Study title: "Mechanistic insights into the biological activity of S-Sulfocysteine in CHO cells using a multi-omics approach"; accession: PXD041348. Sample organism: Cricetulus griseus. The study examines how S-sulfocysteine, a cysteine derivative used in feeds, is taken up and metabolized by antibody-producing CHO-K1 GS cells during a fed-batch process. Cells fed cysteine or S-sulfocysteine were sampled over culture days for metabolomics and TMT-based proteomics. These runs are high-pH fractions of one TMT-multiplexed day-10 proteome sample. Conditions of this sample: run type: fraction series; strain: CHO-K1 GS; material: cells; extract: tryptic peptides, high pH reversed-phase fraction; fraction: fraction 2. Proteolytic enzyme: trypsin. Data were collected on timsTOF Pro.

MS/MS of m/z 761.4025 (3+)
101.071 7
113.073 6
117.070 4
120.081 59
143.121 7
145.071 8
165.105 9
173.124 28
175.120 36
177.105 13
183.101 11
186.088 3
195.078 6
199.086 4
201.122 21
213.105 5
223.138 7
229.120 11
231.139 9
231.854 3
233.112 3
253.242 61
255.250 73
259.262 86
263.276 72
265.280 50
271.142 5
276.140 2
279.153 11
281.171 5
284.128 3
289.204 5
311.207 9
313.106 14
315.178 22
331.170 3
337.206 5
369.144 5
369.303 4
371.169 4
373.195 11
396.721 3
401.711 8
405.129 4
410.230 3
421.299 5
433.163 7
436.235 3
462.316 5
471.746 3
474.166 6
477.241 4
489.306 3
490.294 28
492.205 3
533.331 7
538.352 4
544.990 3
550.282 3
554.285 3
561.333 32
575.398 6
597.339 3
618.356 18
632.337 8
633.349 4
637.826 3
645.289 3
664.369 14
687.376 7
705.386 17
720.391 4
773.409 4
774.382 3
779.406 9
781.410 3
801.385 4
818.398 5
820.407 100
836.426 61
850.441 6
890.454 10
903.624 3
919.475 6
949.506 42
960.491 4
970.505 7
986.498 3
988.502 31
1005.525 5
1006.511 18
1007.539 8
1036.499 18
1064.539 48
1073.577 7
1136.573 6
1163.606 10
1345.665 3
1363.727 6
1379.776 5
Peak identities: 101.071 is Imm-Q, 120.081 is Imm-F, 175.120 is y_1, 490.294 is b_2, 533.331 is a_3, 561.333 is b_3, 618.356 is b_4, 632.337 is y_5, 687.376 is b_5-H2O, 705.386 is b_5, 779.406 is y_6, 820.407 is b_6, 836.426 is y_7, 919.475 is b_7, 949.506 is y_8, 988.502 is b_8-H2O, 1006.511 is b_8, 1064.539 is y_9, 1163.606 is y_10, 1363.727 is y_12
Peptide candidates:
#1 [TMTpro]-GQAGSDVSLVDLGFQTDLR, probability 99%
PTMs: a TMTpro tag on the N-terminus; Precursor mass error: -0.8 ppm; Share of listed intensity explained: 40%; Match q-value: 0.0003; From protein: Choline transporter-like protein (Slc44a2, A0A9J7GVS2); Protein positions: 311-329; Observed mass: 2281.186 Da; Order not fixed by the main ion series: G1-Q2, Q15-L18